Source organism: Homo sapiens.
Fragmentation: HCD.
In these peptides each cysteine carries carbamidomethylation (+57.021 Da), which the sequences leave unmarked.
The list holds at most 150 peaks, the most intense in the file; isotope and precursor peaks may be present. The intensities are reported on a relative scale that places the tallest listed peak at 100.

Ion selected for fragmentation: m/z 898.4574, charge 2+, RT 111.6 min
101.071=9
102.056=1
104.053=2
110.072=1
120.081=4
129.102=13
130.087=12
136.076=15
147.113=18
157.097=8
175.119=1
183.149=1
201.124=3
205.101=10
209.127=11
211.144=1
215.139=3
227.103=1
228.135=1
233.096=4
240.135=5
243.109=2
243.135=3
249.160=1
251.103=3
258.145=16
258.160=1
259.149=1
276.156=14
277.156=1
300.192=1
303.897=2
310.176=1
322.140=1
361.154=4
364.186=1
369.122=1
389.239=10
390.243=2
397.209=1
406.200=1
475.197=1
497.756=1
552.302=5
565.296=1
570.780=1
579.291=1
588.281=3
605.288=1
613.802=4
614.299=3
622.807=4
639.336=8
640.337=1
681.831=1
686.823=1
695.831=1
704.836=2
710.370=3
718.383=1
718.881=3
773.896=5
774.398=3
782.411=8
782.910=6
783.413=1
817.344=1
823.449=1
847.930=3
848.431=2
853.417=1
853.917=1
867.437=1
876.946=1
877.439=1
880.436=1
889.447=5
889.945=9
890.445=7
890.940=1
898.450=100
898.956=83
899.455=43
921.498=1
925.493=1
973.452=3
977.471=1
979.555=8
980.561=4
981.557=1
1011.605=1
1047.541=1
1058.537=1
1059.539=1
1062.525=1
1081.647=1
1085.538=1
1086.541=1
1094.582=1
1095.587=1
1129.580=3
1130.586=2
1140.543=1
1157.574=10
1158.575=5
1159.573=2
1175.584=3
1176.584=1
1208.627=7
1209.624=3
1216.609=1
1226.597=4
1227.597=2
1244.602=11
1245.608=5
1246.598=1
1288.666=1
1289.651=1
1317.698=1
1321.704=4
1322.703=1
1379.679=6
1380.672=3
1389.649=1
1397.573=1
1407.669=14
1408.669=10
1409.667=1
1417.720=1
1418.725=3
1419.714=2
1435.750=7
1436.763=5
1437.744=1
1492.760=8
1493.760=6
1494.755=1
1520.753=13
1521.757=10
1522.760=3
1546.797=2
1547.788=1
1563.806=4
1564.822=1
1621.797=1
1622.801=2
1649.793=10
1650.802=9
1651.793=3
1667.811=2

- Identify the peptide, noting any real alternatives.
  1. TMQNLNDRLASYLEK (confidence 99%)

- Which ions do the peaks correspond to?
  - 147.113: y1
- 276.156: y2
- 389.239: y3
- 552.302: y4
- 639.336: y5
- 710.370: y6
- 823.449: y7
- 979.555: y8
- 1094.582: y9
- 1208.627: y10
- 1321.704: y11
- 1435.750: y12
- 718.383: y12(2+)
- 1563.806: y13
- 782.411: y13(2+)
- 847.930: y14(2+)
- 233.096: b2
- 361.154: b3
- 475.197: b4
- 588.281: b5
- 817.344: b7
- 973.452: b8
- 1086.541: b9
- 1157.574: b10
- 579.291: b10(2+)
- 1244.602: b11
- 622.807: b11(2+)
- 1407.669: b12
- 1520.753: b13
- 1649.793: b14
- 129.102: y1-H2O
- 130.087: y1-NH3
- 258.145: y2-H2O
- 1418.725: y12-NH3
- 1546.797: y13-NH3
- 773.896: y13-NH3(2+)
- 1140.543: b10-NH3
- 570.780: b10-NH3(2+)
- 1226.597: b11-H2O
- 613.802: b11-H2O(2+)
- 1389.649: b12-H2O
- 695.831: b12-NH3(2+)
- 205.101: a2
- 1058.537: a9
- 1129.580: a10
- 1216.609: a11
- 1379.679: a12
- 1492.760: a13
- 1621.797: a14
- 889.447: prec-H2O(2+)
- 889.945: prec-NH3(2+)
- 898.450: prec(2+)
- 215.139: int LE-CO
- 228.135: int NL
- 243.109: int QN
- 243.135: int LE
- 249.160: int YL-CO
- 251.103: int SY
- 277.156: int YL
- 322.140: int ASY
- 364.186: int SYL
- 406.200: int YLE
- 101.071: imm(Q)
- 102.056: imm(E)
- 104.053: imm(M)
- 136.076: imm(Y)
- 259.149: y2-H2O isotope
- 390.243: y3 isotope
- 614.299: b11-H2O(2+) isotope
- 640.337: y5 isotope
- 774.398: y13-NH3(2+) isotope
- 782.910: y13(2+) isotope
- 783.413: y13(2+) 2nd isotope
- 848.431: y14(2+) isotope
- 890.445: prec-NH3(2+) isotope
- 890.940: prec-NH3(2+) 2nd isotope
- 898.956: prec(2+) isotope
- 899.455: prec(2+) 2nd isotope
- 980.561: y8 isotope
- 981.557: y8 2nd isotope
- 1059.539: a9 isotope
- 1095.587: y9 isotope
- 1130.586: a10 isotope
- 1158.575: b10 isotope
- 1159.573: b10 2nd isotope
- 1209.624: y10 isotope
- 1227.597: b11-H2O isotope
- 1245.608: b11 isotope
- 1322.703: y11 isotope
- 1380.672: a12 isotope
- 1408.669: b12 isotope
- 1409.667: b12 2nd isotope
- 1436.763: y12 isotope
- 1493.760: a13 isotope
- 1494.755: a13 2nd isotope
- 1521.757: b13 isotope
- 1522.760: b13 2nd isotope
- 1547.788: y13-NH3 isotope
- 1564.822: y13 isotope
- 1622.801: a14 isotope
- 1650.802: b14 isotope
- 1651.793: b14 2nd isotope

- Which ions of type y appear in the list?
  y1, y2, y3, y4, y5, y6, y7, y8, y9, y10, y11, y12, y13 and y14.

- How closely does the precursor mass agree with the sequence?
  The theoretical m/z is 898.4540, which gives an error of +3.8 ppm.